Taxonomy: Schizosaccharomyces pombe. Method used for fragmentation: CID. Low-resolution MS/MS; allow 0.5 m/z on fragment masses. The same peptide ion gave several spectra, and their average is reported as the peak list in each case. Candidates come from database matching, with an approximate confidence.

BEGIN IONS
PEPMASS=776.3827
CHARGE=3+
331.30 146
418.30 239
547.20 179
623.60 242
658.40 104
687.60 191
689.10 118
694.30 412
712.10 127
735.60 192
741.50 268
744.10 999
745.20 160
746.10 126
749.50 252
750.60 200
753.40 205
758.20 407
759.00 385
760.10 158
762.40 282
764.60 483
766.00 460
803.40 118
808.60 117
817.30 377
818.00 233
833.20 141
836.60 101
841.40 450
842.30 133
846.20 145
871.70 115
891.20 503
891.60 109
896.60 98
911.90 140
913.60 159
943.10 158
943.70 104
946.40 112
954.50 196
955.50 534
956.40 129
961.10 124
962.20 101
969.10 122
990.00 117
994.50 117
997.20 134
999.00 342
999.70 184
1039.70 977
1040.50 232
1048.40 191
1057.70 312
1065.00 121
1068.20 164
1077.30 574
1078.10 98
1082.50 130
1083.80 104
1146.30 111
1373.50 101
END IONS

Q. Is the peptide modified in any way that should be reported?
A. Yes. Modification list: oxidation on M1.

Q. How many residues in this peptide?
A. Number of residues: 22.

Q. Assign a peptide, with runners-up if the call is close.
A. M(ox)GPSLSSGIDGQVQLFFESVGR - near certain

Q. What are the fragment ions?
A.
- y3, 331.30
- y4, 418.30
- y5, 547.20
- y6, 694.30
- y7, 841.40
- y8, 954.50
- y9, 1082.50
- y13²⁺, 741.50
- y17²⁺, 913.60
- b9, 846.20
- b12, 1146.30
- b13²⁺, 623.60
- b14, 1373.50
- b14²⁺, 687.60
- b15²⁺, 744.10
- b16²⁺, 817.30
- b17²⁺, 891.20
- b18²⁺, 955.50
- b19²⁺, 999.00
- b20²⁺, 1048.40
- b21²⁺, 1077.30
- b16-H2O²⁺, 808.60
- b18-H2O²⁺, 946.40
- b19-H2O²⁺, 990.00
- b20-H2O²⁺, 1039.70
- b21-H2O²⁺, 1068.20
- y7 isotope, 842.30

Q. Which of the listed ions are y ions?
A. y3, y4, y5, y6, y7, y8, y9, y13 and y17.

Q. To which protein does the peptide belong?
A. Probable nucleoporin C890.06 (SPAC890.06, Q9URX8), residues 529 to 550.

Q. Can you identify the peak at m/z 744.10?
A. The peak at m/z 744.10 is b15²⁺: the first 15 residues (MGPSLSSGIDGQVQL), charge 2+.

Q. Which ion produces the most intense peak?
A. The ion b15²⁺ gives the peak at m/z 744.10; it corresponds to the first 15 residues (MGPSLSSGIDGQVQL), charge 2+.